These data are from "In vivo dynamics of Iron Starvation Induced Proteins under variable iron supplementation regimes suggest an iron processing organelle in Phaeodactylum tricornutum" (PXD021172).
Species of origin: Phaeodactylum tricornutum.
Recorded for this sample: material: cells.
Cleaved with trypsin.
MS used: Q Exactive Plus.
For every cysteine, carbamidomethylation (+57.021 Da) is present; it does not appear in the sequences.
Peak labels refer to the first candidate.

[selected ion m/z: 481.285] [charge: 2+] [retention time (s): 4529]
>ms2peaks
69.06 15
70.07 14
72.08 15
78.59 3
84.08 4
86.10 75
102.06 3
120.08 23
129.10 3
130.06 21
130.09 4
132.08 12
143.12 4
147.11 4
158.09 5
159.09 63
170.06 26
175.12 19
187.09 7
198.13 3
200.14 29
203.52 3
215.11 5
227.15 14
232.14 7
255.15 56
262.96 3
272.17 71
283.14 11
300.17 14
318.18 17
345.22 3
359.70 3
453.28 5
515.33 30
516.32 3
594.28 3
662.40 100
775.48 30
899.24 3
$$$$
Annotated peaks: Imm-L/I = 86.10, Imm-F = 120.08, y1-NH3 = 158.09, Imm-W = 159.09, y1 = 175.12, y2-NH3 = 215.11, y2 = 232.14, a2 = 272.17, b2 = 300.17, LFG internal = 318.18, y3 = 345.22, y5 = 515.33, y6 = 662.40, y7 = 775.48
Putative peptide: WLFGLLGR - secure
Monoisotopic mass: 960.5545 Da; Share of listed intensity explained: 63%; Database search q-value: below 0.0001; Species: Phaeodactylum tricornutum; Order not fixed by the main ion series: G4-L5